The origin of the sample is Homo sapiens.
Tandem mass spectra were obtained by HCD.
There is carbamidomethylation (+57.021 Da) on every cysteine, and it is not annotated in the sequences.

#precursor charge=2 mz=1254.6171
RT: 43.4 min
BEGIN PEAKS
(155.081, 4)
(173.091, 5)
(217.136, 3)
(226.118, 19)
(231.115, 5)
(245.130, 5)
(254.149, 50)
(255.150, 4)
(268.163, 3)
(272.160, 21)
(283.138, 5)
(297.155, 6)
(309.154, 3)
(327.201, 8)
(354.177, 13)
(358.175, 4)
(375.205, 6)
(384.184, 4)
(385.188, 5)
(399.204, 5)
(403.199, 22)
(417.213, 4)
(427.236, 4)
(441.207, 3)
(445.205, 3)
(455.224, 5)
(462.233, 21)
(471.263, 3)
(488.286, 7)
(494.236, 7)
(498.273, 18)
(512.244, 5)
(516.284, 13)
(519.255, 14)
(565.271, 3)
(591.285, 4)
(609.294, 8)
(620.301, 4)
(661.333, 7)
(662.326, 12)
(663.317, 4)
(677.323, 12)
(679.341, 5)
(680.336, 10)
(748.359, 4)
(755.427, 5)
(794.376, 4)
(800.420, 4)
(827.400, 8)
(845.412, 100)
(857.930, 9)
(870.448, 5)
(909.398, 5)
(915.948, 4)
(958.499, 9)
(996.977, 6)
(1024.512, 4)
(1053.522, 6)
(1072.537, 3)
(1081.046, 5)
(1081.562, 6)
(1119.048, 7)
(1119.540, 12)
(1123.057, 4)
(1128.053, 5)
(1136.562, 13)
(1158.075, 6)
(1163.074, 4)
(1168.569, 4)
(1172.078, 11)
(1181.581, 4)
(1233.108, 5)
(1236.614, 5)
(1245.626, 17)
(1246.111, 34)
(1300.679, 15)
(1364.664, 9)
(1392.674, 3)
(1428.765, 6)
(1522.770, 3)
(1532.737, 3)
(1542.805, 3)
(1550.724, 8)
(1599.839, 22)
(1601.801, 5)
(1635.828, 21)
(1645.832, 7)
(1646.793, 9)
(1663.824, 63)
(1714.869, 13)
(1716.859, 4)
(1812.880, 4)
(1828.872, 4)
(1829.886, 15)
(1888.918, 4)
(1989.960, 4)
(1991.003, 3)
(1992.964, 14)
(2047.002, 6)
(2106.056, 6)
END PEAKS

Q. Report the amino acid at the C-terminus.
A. Phenylalanine, i.e. F.

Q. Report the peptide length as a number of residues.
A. 23 residues long.

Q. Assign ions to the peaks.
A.
* 845.412 = y9
* 1663.824 = b14
* 254.149 = b3-H2O
* 1246.111 = prec-NH3++
* 1599.839 = y15
* 403.199 = b4
* 272.160 = b3
* 1635.828 = a14
* 462.233 = y4
* 226.118 = int. PQ
* 498.273 = b5-H2O
* 1245.626 = prec-H2O++
* 1829.886 = y17
* 1300.679 = y12
* 1992.964 = y18
* 519.255 = y5
* 516.284 = b5
* 354.177 = int. GPQA
* 1714.869 = y16
* 1136.562 = b21++
* 677.323 = y7
* 1119.540 = y20++ iso1
* 1172.078 = b22++
* 857.930 = y16++
* 958.499 = y10
* 1646.793 = b14-NH3
* 1364.664 = b12
* 827.400 = y9-H2O
* 1550.724 = b13
* 661.333 = b6-H2O
* 1119.048 = y20++
* 488.286 = a5
* 1645.832 = b14-H2O
* 996.977 = y18++
* 375.205 = a4
* 1053.522 = y19++
* 1428.765 = y13
* 297.155 = int. PQA
* 2047.002 = b19
* 2106.056 = y19
* 245.130 = int. ML
* 283.138 = int. GPQ
* 1128.053 = b21-NH3++
* 679.341 = b6
* 385.188 = b4-H2O
* 173.091 = b2
* 909.398 = b8
* 231.115 = int. VM
* 155.081 = b2-H2O
* 794.376 = b7
* 1163.074 = b22-H2O++
* 1812.880 = y17-NH3
* 1168.569 = y21++
* 800.420 = y15++
* 384.184 = int. TGPQ
* 620.301 = y6
* 748.359 = y8
* 1989.960 = b18
* 1888.918 = b17
* 217.136 = int. ML-CO
* 1072.537 = b20++
* 445.205 = y4-NH3
* 1542.805 = y14
* 1532.737 = b13-H2O

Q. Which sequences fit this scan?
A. ATVMLYDDGNKRWLPAGTGPQAF
Assignment confidence: 0.99

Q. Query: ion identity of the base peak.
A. m/z: 845.412 | Ion: y9 | Description: the last 9 residues (PAGTGPQAF), charge 1+

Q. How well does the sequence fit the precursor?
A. That is an error of -2.8 ppm, since the calculated m/z is 1254.6206.

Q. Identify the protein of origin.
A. Vasodilator-stimulated phosphoprotein (VASP, P50552), residues 11 to 33.

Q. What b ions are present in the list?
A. b2, b3, b4, b5, b6, b7, b8, b12, b13, b14, b17, b18, b19, b20, b21 and b22.